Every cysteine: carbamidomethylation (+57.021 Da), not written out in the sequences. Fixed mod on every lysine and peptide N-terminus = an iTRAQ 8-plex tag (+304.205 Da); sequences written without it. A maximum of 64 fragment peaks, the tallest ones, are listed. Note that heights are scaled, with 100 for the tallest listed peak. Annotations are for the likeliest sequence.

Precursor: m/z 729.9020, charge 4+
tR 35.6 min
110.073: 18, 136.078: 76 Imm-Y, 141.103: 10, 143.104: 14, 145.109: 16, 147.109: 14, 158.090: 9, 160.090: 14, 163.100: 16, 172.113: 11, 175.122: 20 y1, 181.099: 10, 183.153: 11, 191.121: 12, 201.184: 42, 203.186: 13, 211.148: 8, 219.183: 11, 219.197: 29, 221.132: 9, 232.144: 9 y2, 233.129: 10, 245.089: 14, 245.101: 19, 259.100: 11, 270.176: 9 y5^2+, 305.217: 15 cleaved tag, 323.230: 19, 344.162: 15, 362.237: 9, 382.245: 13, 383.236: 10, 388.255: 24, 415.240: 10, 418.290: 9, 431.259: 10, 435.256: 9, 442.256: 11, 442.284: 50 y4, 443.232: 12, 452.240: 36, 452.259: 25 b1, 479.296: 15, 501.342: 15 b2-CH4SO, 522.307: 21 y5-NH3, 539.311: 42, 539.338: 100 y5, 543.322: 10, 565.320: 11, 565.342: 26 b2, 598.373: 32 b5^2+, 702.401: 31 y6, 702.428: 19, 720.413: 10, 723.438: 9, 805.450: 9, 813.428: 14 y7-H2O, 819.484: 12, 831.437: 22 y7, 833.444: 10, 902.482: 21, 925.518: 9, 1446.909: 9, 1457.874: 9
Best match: M(ox)IPTKPMVVETFSEYPPLGR
Match probability: 90%
Also possible: n/a
PTMs: oxidation on M1
Chemical formula: C119[13C]14H214N30[15N]2O36S2
Theoretical neutral mass: 2915.5750 Da
Mass error: +1.3 ppm
Matched intensity: 40%
Cleavages seen: 9 of 19
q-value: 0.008
Precursor neutral mass: 2915.579 Da

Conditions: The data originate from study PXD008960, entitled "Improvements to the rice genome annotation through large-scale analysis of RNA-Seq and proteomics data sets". Sample: Oryza sativa. The enzyme used for digestion was trypsin.